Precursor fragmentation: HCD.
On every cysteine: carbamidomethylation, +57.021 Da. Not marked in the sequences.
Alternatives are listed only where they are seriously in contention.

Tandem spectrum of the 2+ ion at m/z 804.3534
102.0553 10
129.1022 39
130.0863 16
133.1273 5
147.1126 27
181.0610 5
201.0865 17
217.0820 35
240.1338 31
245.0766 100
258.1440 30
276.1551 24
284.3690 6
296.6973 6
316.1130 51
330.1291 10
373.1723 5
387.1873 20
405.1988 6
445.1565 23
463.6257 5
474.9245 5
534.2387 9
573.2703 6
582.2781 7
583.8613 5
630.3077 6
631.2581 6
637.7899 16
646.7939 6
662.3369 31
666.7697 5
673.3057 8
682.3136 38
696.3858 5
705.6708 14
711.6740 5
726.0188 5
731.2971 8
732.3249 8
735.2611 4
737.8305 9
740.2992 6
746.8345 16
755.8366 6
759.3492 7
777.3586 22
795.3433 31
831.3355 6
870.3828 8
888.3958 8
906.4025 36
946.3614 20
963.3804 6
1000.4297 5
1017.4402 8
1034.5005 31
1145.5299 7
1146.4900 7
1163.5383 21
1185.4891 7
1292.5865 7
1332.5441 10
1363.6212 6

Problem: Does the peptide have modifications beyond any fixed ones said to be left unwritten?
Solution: No modification to report.

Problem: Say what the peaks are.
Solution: 102.06 imm E; 129.10 y1-H2O+; 130.09 y1-NH3+; 147.11 y1+; 201.09 EA internal; 217.08 a2+; 245.08 b2+; 258.14 y2-H2O+; 276.16 y2+; 316.11 b3+; 330.13 EAE internal; 373.17 KED internal; 387.19 y3-H2O+; 405.20 y3+; 445.16 b4+; 534.24 y4+; 573.27 y9-H2O++; 582.28 y9++; 637.79 y10-H2O++; 646.79 y10++; 662.34 y5+; 666.77 b11++; 673.31 y11-H2O++; 682.31 y11++; 731.30 b12++; 737.83 y12-H2O++; 746.83 y12++; 759.35 y6-H2O+; 777.36 y6+; 795.34 prec-H2O++; 831.34 b7+; 888.40 y7-H2O+; 906.40 y7+; 946.36 b8+; 1034.50 y8+; 1145.53 y9-H2O+; 1163.54 y9+; 1185.49 b10-H2O+; 1292.59 y10+; 1332.54 b11+; 1363.62 y11+

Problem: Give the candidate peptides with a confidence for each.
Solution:
- DEAEEKEDKEEEK - very strong

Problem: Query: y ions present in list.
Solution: y1, y2, y3, y4, y5, y6, y7, y8, y9, y10, y11 and y12.

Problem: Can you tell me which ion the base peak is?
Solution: You are looking at b2+ at m/z 245.0766, which corresponds to the first 2 residues (DE), charge 1+.

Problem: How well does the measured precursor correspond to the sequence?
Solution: The calculated value is m/z 804.3496, and the resulting error is +4.8 ppm.